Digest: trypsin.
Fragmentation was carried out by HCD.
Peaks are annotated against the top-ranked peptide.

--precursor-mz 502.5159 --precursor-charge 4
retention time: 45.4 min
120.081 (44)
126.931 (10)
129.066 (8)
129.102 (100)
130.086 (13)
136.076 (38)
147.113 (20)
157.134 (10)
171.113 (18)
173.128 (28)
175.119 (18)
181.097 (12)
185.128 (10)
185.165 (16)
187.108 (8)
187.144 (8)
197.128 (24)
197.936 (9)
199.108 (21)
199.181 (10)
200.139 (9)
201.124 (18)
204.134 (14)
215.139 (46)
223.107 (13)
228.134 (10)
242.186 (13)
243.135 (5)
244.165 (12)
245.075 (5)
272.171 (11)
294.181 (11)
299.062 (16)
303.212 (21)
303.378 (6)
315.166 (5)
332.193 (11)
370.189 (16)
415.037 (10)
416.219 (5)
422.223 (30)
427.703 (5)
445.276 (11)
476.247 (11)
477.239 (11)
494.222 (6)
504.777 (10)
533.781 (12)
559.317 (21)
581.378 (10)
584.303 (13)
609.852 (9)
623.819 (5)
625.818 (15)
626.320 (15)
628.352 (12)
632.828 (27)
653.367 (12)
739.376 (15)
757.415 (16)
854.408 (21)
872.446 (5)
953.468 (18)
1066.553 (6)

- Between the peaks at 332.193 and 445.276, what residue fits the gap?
  The spacing of 113.083 matches leucine or isoleucine (L/I), whose residue mass is 113.084.

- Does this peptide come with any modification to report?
  None to report.

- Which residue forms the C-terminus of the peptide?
  That is lysine (K).

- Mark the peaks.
  147.11 y1+ +K; 204.13 y2+ +G; 332.19 y3+ +Q; 445.28 y4+ +L; 559.32 y5+ +N; 872.45 y8+ +DPT; 242.19 b2+ +LK; 757.42 b7+; 625.82 b11++; 129.10 y1-H2O+; 130.09 y1-NH3+; 187.11 y2-NH3+; 315.17 y3-NH3+; 136.08 imm(Y); 626.32 b11++ iso1

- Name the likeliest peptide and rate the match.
  LKIASDESYKDPTNLQGK
Posterior probability: 99%
Competing matches: none close

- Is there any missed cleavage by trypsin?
  2 missed: after K2 and K10.

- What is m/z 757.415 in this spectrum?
  The signal at m/z 757.415 is annotated b7+: the first 7 residues (LKIASDE), charge 1+.

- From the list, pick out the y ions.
  y1, y2, y3, y4, y5 and y8.

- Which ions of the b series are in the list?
  b2, b7 and b11.